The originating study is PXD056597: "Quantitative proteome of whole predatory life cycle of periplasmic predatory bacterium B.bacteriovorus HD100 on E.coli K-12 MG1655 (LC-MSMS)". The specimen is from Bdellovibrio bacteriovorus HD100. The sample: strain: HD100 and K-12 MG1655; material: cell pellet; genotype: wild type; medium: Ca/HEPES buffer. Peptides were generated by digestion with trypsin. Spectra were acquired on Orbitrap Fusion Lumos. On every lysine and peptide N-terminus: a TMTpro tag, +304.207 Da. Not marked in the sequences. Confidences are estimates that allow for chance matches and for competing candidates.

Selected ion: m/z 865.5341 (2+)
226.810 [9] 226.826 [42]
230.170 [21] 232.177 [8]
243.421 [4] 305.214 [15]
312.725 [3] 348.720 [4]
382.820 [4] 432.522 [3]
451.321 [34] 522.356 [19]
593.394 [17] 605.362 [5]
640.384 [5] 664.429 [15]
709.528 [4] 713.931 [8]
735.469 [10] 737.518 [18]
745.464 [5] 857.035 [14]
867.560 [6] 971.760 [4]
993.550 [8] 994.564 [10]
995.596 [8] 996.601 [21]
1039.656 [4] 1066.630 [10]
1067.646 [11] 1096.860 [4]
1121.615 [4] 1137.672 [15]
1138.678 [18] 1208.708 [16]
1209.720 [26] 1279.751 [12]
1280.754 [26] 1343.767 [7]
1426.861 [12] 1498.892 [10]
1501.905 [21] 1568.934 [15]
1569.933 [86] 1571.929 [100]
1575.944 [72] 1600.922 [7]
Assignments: {"451.321": "y1", "522.356": "y2", "737.518": "b1", "1138.678": "b5 M+1", "593.394": "y3", "1208.708": "b6", "664.429": "y4", "1137.672": "b5", "305.214": "tag ion", "857.035": "p-NH3 2+", "1279.751": "b7", "1066.630": "b4", "735.469": "y5", "993.550": "y7", "995.596": "b3", "640.384": "b7 2+", "709.528": "a1"}
Matches:
1. KEEAAAAK (confidence 0.99)
Modifications: only the fixed ones
Monoisotopic mass: 1729.0556 Da
Backbone bonds with an ion: 6 of 7
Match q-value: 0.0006
Residues whose order the peaks leave open: none